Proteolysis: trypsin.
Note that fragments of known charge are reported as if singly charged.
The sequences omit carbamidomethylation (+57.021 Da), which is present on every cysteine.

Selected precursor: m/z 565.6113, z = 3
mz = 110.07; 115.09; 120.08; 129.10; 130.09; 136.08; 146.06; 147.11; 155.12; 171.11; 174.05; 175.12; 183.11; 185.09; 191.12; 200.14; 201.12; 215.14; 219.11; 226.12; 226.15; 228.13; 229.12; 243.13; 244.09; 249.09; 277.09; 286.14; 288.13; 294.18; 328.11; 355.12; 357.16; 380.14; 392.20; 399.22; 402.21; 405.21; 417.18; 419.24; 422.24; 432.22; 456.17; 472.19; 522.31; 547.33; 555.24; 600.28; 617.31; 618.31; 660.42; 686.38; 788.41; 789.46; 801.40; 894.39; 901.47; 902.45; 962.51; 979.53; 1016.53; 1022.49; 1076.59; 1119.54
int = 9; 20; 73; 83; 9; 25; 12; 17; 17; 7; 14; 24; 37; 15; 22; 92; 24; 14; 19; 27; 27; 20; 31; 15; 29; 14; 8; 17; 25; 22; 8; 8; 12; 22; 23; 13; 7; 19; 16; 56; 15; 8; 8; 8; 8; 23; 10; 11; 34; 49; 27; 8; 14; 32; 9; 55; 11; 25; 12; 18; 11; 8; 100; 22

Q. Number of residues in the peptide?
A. 13 residues long.

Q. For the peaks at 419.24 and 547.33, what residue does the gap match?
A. That is a gap of 128.09, so it matches lysine (K) (residue mass 128.09).

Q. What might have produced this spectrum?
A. M(+15.99)EDQVPW(+3.99)ELKPFR 0.90

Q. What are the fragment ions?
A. {"immonium F": 120.08, "y1": 175.12, "a2": 249.09, "b2": 277.09, "b3-CH4SO": 328.11, "y3-NH3": 402.21, "int(PW(+3.99)E)": 417.18, "y3": 419.24, "b4-CH4SO": 456.17, "y4": 547.33, "b5-CH4SO": 555.24, "y5": 660.42, "y6": 789.46, "y7-NH3": 962.51, "y7": 979.53, "y8": 1076.59}

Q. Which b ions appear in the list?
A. b2.

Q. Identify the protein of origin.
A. NADH dehydrogenase [ubiquinone] 1 alpha subcomplex subunit 9, mitochondrial (LOC118263461, A0A9R0CW62, Spodoptera frugiperda), residues 366 to 378 (other genes whose proteins hold it: 1).

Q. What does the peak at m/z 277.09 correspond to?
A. m/z 277.09 is identified as b2, representing the first 2 residues (ME), charge 1+.